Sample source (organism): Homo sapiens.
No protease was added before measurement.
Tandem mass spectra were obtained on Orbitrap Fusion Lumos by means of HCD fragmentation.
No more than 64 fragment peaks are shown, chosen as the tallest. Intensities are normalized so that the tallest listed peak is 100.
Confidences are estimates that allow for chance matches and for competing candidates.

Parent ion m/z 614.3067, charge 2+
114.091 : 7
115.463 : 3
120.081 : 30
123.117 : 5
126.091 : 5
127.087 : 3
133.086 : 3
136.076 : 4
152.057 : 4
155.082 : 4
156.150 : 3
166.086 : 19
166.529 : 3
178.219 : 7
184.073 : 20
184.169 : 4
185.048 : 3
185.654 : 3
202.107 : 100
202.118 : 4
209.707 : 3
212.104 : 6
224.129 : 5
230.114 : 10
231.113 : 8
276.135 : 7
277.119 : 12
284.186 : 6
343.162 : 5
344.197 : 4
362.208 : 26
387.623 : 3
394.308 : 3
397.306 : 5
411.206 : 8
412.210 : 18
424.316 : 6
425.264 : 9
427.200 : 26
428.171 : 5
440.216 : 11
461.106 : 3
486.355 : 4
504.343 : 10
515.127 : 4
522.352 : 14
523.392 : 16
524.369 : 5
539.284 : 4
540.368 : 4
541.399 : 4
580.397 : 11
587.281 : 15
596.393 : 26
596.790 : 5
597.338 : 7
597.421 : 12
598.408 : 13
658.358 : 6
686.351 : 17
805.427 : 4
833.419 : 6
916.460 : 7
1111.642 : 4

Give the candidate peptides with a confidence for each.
{"FPVNEVFTQF": "secure"}

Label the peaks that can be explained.
  166.09 y1+
  344.20 b3+
  587.28 b5+
  686.35 b6+
  833.42 b7+
  276.14 y2-H2O+
  277.12 y2-NH3+
  916.46 b8-H2O+
  658.36 a6+
  805.43 a7+
  120.08 immonium F

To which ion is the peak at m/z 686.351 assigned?
Ion b6+ is the peak at m/z 686.351: the first 6 residues (FPVNEV), charge 1+.

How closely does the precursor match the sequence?
The calculated m/z comes out at 614.3059, for an error of +1.4 ppm.